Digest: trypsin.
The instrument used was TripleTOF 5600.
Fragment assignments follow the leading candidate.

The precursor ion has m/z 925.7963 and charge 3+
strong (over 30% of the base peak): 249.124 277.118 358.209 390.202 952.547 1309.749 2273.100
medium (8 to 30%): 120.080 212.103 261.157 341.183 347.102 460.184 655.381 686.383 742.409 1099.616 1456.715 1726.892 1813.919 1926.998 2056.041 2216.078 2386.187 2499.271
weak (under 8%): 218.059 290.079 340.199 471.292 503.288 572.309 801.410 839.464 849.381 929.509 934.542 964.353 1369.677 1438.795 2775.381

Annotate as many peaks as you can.
261.157 -> y2, 358.209 -> y3, 471.292 -> y4, 686.383 -> y6, 801.410 -> y7, 929.509 -> y8, 1099.616 -> y10, 1309.749 -> y12, 655.381 -> y12²⁺, 1438.795 -> y13, 1726.892 -> y16, 1813.919 -> y17, 1926.998 -> y18, 2056.041 -> y19, 2216.078 -> y20, 2273.100 -> y21, 2386.187 -> y22, 2499.271 -> y23, 277.118 -> b2, 390.202 -> b3, 503.288 -> b4, 849.381 -> b7, 340.199 -> y3-H2O, 341.183 -> y3-NH3, 249.124 -> a2, 2775.381 -> precursor, 212.103 -> int(PN), 218.059 -> int(GC(+57.02)), 290.079 -> int(C(+57.02)E), 347.102 -> int(GC(+57.02)E), 460.184 -> int(LGC(+57.02)E), 120.080 -> imm F

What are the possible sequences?
FELLGC(+57.02)ELSGC(+57.02)AEPLGLKDNTIPNK - 99%

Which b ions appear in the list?
b2, b3, b4 and b7.

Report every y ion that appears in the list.
y2, y3, y4, y6, y7, y8, y10, y12, y13, y16, y17, y18, y19, y20, y21, y22 and y23.

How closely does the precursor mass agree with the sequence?
The m/z should be 925.7946 in theory, so the error is +1.9 ppm.

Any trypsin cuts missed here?
The chain stayed uncut after K18, which makes 1.